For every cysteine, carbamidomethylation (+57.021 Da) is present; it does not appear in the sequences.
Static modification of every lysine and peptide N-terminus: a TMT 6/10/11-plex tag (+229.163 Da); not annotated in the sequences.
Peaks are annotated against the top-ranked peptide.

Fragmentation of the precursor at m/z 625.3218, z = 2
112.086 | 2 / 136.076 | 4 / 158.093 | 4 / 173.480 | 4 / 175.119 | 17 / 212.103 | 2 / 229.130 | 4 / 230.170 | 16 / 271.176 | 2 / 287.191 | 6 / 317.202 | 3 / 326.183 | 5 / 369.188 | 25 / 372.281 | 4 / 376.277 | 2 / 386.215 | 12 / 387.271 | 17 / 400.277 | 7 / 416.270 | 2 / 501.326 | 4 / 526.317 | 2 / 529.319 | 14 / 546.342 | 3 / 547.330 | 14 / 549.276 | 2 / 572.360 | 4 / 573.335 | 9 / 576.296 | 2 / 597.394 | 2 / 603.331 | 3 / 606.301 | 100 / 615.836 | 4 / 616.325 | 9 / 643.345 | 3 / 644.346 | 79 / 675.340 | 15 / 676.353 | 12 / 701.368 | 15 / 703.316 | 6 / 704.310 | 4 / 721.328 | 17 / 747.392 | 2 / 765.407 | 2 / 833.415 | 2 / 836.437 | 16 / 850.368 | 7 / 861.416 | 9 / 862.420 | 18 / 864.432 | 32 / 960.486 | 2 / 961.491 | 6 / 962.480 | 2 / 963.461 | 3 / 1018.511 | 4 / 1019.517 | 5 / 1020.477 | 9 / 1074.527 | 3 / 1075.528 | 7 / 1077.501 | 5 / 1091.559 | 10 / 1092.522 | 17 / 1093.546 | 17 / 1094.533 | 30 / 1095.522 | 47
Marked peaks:
imm R-NH3	112.086
imm Y	136.076
y1-NH3	158.093
y1	175.119
int PGG	212.103
intact tag	230.170
b1	287.191
y4-NH3	369.188
a2	372.281
y4	386.215
b2	400.277
a3	501.326
b3	529.319
y5	549.276
y6	606.301
precursor-H2O 2+	616.325
b4	644.346
b5	701.368
y7	721.328
a6	836.437
y8	850.368
b6	864.432
b7	961.491
y9	963.461
b8	1018.511
b9	1075.528
Peptide call: GLEN(deam)GYPGGR [0.99]
Mods: deamidation on N4 | Calculated monoisotopic mass: 1248.6302 Da | Precursor mass error: -0.9 ppm | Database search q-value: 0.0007 | Observed mass: 1248.629 Da | Residues whose order the peaks leave open: none

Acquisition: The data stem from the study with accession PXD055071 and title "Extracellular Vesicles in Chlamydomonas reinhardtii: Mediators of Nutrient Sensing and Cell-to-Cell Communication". The sample was prepared from Chlamydomonas reinhardtii. Conditions of this sample: material: extracellular vesicles from culture medium. The protease here was trypsin. Mass spectrometer: Orbitrap Fusion. Fragmentation method: HCD.